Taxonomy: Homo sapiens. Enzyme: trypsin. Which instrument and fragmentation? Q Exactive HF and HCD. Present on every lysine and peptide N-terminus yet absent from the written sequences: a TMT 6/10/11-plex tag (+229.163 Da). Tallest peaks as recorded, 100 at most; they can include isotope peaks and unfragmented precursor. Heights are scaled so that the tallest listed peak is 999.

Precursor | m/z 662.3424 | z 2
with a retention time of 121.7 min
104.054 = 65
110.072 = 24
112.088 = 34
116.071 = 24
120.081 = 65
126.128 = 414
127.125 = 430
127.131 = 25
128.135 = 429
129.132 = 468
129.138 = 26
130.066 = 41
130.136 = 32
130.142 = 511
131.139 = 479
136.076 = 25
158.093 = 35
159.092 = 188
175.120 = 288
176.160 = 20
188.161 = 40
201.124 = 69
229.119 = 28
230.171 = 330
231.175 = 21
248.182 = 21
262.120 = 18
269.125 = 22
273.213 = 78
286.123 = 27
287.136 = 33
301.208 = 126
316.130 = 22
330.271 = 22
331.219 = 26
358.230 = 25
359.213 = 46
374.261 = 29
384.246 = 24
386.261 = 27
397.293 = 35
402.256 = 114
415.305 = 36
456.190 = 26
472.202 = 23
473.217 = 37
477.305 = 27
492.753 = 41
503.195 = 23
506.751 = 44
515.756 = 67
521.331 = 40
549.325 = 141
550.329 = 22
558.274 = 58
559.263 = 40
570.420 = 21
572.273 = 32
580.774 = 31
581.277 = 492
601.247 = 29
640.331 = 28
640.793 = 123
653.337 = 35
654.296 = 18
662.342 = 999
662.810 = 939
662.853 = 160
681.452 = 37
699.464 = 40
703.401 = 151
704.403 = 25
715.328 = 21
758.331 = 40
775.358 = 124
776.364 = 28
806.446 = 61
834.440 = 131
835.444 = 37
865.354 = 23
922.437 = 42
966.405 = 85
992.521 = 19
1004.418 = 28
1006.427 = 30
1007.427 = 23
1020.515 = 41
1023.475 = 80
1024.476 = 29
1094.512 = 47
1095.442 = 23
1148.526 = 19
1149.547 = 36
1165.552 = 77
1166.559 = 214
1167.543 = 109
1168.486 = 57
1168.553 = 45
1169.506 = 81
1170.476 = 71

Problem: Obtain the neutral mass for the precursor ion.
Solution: The expression (m/z − 1.00728) × 2 evaluates to 1322.670 Da.

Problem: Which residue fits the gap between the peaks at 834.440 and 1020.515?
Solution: The spacing of 186.075 matches tryptophan (W), whose residue mass is 186.079.

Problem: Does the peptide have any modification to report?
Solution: Nope.

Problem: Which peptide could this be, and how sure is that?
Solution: ATFPGMWER, 99%

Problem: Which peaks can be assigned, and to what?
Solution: 104.054 -> imm. M, 112.088 -> imm. R-NH3, 120.081 -> imm. F, 126.128 -> tag reporter, 127.125 -> tag reporter, 127.131 -> tag reporter, 128.135 -> tag reporter, 129.132 -> tag reporter, 129.138 -> tag reporter, 130.136 -> tag reporter, 130.142 -> tag reporter, 131.139 -> tag reporter, 158.093 -> y(1)-NH3, 159.092 -> imm. W, 175.120 -> y(1), 230.171 -> cleaved tag, 231.175 -> cleaved tag 13C, 273.213 -> a(1), 286.123 -> int(PGM), 287.136 -> y(2)-NH3, 301.208 -> b(1), 374.261 -> a(2), 384.246 -> b(2)-H2O, 402.256 -> b(2), 472.202 -> int(PGMW), 473.217 -> y(3)-NH3, 521.331 -> a(3), 549.325 -> b(3), 550.329 -> b(3) 13C, 601.247 -> int(PGMWE), 653.337 -> prec-H2O++, 662.342 -> prec++, 703.401 -> b(5), 704.403 -> b(5) 13C, 758.331 -> y(6)-NH3, 775.358 -> y(6), 776.364 -> y(6) 13C, 806.446 -> a(6), 834.440 -> b(6), 835.444 -> b(6) 13C, 992.521 -> a(7), 1020.515 -> b(7), 1023.475 -> y(8), 1024.476 -> y(8) 13C